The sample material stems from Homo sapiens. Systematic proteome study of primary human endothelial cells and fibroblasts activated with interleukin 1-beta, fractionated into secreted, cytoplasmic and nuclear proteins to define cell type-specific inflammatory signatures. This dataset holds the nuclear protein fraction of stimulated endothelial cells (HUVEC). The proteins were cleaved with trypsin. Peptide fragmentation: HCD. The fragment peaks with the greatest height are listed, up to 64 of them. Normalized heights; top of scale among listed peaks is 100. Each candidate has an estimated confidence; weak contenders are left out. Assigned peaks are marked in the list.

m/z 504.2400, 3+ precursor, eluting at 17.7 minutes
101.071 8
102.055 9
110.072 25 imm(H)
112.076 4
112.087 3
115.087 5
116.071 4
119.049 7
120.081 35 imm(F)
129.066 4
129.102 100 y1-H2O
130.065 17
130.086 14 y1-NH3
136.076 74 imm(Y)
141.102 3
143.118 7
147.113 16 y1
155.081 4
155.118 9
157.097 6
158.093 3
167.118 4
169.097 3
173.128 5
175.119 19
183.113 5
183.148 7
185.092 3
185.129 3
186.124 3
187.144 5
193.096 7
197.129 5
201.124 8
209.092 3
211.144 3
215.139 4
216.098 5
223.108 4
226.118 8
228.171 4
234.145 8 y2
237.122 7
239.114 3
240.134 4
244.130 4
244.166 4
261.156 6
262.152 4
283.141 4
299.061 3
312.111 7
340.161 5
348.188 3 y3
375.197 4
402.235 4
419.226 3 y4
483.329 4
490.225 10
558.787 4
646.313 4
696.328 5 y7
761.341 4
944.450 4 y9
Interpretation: [+43.0058]-GVVMHTFGGYANSK
Confidence in the match: probable, 90%
PTMs: carbamylation on the N-terminus; Elemental formula: C66H99N19O20S; Share of listed intensity explained: 50%; Protein: WD repeat-containing protein 82 (WDR82, Q6UXN9); Residues: 226-239; Organism: Homo sapiens; Order not fixed by the main ion series: G1-H5, T6-F7, G8-Y10